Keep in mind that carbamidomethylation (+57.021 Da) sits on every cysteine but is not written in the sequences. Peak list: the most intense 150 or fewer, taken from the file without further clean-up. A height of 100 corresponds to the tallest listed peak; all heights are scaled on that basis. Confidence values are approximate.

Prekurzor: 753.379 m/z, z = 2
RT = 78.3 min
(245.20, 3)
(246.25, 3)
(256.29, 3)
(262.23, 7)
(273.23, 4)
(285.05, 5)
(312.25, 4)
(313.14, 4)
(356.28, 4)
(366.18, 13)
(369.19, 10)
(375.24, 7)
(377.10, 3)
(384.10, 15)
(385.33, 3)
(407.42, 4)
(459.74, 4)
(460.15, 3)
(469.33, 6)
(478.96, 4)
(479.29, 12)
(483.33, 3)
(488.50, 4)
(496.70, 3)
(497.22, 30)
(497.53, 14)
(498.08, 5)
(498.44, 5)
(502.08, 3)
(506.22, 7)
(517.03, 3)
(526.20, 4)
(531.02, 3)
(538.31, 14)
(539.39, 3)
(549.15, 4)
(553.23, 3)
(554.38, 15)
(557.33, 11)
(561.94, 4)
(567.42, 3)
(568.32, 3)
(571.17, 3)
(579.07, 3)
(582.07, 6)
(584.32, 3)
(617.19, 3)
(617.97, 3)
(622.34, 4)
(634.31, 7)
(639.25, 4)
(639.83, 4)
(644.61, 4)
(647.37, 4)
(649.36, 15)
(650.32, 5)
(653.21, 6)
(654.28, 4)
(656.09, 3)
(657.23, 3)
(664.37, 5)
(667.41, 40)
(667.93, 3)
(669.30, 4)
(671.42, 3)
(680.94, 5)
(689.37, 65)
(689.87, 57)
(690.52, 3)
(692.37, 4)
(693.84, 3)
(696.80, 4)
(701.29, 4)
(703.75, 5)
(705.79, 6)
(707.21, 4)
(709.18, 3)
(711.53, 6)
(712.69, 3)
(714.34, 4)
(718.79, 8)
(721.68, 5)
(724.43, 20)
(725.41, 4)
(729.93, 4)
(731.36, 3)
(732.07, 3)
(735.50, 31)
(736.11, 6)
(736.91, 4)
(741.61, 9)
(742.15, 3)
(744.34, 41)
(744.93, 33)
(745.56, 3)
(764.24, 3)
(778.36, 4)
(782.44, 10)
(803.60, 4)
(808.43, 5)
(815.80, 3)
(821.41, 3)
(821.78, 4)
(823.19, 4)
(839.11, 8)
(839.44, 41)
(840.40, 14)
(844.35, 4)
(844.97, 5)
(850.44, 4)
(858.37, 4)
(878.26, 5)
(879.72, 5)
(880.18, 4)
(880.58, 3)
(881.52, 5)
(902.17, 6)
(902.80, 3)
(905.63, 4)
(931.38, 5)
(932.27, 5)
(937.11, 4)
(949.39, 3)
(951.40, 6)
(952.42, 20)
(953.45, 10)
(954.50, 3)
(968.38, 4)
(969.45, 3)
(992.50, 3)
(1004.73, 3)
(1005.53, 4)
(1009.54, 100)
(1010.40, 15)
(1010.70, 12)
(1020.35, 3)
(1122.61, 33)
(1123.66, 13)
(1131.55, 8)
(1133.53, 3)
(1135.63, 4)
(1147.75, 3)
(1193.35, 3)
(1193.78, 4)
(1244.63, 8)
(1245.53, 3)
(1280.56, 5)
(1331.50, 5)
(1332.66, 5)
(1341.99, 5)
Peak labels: 262.23 is y2 +SR, 375.24 is y3 +I, 538.31 is y4 +Y, 724.43 is y6 +GE, 839.44 is y7 +D, 952.42 is y8 +I, 1009.54 is y9 +G, 1122.61 is y10 +I, 689.37 is y13(2+) +PSA, 384.10 is b5, 497.22 is b6 +I, 554.38 is b7 +G, 782.44 is b9 +ID, 1131.55 is b12 +GEY, 1244.63 is b13 +I, 245.20 is y2-NH3, 992.50 is y9-NH3, 366.18 is b5-H2O, 479.29 is b6-H2O, 469.33 is a6, 649.36 is b8-H2O or y5-H2O, 667.41 is y5 or b8, 744.34 is parent-H2O(2+), 539.39 is y4 isotope, 725.41 is y6 isotope, 840.40 is y7 isotope, 953.45 is y8 isotope, 1010.40 is y9 isotope, 1123.66 is y10 isotope, 1245.53 is b13 isotope
Sequence: GAPSAIGIDGEYISR
Reliability: confident, 99%
PTMs: none; Explained intensity: 48%; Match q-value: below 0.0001; Source protein: DAGKc domain-containing protein (AB1Y20_006196, A0AB34J3G8); Neutral mass: 1504.743 Da; Order not shown by the fragments: G1-A2, P3-A5, G10-E11, S14-R15

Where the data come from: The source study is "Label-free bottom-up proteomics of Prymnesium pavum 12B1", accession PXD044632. The specimen is from Prymnesium parvum. Sample conditions: strain: 12B1; material: lyophilized cell pellet; extract: tryptic peptides (urea/SDS lysate). The protease here was trypsin. Instrument: Orbitrap Fusion, CID. Fragment m/z values are accurate only to about 0.5.